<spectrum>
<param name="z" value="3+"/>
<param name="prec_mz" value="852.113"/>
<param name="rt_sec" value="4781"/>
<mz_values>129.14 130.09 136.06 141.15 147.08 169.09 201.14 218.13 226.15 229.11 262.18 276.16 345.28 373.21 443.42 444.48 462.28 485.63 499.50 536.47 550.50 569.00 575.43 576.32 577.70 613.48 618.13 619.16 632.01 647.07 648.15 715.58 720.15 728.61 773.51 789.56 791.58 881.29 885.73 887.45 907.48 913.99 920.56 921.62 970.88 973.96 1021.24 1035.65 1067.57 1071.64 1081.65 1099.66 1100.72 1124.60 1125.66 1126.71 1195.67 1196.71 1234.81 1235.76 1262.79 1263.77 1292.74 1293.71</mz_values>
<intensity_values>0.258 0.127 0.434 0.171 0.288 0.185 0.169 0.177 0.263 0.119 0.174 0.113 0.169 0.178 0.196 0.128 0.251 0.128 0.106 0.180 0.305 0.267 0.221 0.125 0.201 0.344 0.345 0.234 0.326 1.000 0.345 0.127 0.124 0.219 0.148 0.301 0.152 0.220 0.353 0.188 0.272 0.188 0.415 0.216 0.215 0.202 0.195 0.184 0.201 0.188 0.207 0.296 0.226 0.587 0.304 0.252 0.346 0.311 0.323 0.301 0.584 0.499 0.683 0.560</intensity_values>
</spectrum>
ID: IDGKVRTDITYPAGFMDVISIDK
Confidence: confident
Monoisotopic mass: 2553.3149 Da | Explained intensity: 57% | Cleavages seen: 13 of 22 | Source protein: Small ribosomal subunit protein eS4, X isoform (RPS4X, P62701) | Residues: 72-94 | Taxon: Homo sapiens | Measured neutral mass: 2553.317 Da
Ion assignments: y1-H2O (129.14), imm. Y (136.06), y1 (147.08), a2 (201.14), b2 (229.11), y2 (262.18), b8(2+) (443.42), y4 (462.28), b10(2+) (550.50), y5 (575.43), b11(2+) (632.01), y12(2+) (647.07), y13(2+) (728.61), y7 (789.56), y8 (920.56), y8 M+1 (921.62), y9 (1067.57), b10-H2O or b20-H2O(2+) (1081.65), b10 (1099.66), b10 M+1 (1100.72), y10 (1124.60), y10 M+1 (1125.66), y11 (1195.67), y11 M+1 (1196.71), b11 (1262.79), b11 M+1 (1263.77), y12 (1292.74), y12 M+1 (1293.71)

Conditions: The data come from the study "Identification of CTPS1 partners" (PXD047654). Source organism: Homo sapiens. Peptides were generated by digestion with trypsin. Acquired on Orbitrap Fusion with HCD. Low-resolution MS/MS; allow 0.5 m/z on fragment masses.